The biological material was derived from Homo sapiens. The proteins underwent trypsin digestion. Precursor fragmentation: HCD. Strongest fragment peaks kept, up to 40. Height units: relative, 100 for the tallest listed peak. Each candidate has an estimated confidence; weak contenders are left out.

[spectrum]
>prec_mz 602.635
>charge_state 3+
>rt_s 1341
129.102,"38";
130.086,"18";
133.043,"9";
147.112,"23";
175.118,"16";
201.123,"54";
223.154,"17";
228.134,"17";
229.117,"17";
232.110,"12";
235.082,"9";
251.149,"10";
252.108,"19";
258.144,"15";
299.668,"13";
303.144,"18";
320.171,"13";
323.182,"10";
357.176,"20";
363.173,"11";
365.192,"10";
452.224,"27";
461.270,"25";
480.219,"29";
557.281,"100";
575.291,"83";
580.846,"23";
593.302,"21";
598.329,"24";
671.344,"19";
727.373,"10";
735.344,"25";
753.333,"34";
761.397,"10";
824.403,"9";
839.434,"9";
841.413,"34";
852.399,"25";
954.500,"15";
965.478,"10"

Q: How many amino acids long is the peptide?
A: The peptide is 15 residues long.

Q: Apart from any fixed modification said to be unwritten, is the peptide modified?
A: Yes, the peptide bears carbamidomethylation on C6.

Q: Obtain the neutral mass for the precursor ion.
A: The expression (m/z − 1.00728) × 3 evaluates to 1804.883 Da.

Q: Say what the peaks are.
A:
- 129.102: y1-H2O
- 130.086: y1-NH3
- 133.043: C(cam) immonium
- 147.112: y1
- 201.123: a2
- 223.154: internal-HI-CO
- 228.134: internal-LN
- 229.117: b2
- 251.149: internal-HI
- 252.108: internal-NH
- 258.144: y2-H2O
- 299.668: y5++
- 323.182: internal-HGK
- 357.176: internal-INE
- 365.192: internal-LNH
- 452.224: a4
- 461.270: y4
- 480.219: b4
- 575.291: b5-H2O
- 593.302: b5
- 598.329: y5
- 727.373: y6
- 753.333: b6
- 824.403: a7
- 841.413: y7
- 852.399: b7
- 954.500: y8
- 965.478: b8

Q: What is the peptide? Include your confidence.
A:
* DLNHIC[Carbamidomethyl]VINEHGKEK, high, 99%

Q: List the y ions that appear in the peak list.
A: y1, y4, y5, y6, y7 and y8.